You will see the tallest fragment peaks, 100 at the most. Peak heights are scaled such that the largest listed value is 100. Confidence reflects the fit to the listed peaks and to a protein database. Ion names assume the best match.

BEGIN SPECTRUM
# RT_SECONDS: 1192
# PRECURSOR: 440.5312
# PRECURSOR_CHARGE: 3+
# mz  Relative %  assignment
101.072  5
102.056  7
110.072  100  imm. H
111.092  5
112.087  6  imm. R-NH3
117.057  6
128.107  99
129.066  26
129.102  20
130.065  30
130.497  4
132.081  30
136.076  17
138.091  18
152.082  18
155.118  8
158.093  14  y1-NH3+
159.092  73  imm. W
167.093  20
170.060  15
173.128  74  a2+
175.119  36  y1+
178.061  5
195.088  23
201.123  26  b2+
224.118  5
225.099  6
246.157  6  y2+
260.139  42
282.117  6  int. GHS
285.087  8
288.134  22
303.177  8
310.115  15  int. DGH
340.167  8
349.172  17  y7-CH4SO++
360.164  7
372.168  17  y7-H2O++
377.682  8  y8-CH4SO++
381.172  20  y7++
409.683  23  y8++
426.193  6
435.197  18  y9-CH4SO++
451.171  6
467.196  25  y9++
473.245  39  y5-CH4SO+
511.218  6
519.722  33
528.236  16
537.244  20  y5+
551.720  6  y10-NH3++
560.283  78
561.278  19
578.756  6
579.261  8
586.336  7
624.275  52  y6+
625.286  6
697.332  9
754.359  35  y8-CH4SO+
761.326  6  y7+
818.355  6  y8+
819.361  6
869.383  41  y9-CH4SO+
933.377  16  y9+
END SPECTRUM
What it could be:
* VTWDGHSGSM[Oxidation]AR	confident, 99%
Elemental formula: C54H82N18O19S; Precursor mass error: -0.5 ppm; Share of listed intensity explained: 51%; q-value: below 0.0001; Protein match: Splicing factor 3A subunit 1 (SF3A1, Q15459); Position in protein: 500-511; Organism: Homo sapiens

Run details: The biological material was derived from Homo sapiens. Sample conditions: strain: Flp-In T-REx HEK293; material: cell lysate; genotype: stable expression of EGFP-CALCOCO1; treatment: bait: EGFP-CALCOCO1; extract: GFP immunoprecipitate. Digested with trypsin. Instrument and fragmentation method: Q Exactive, HCD.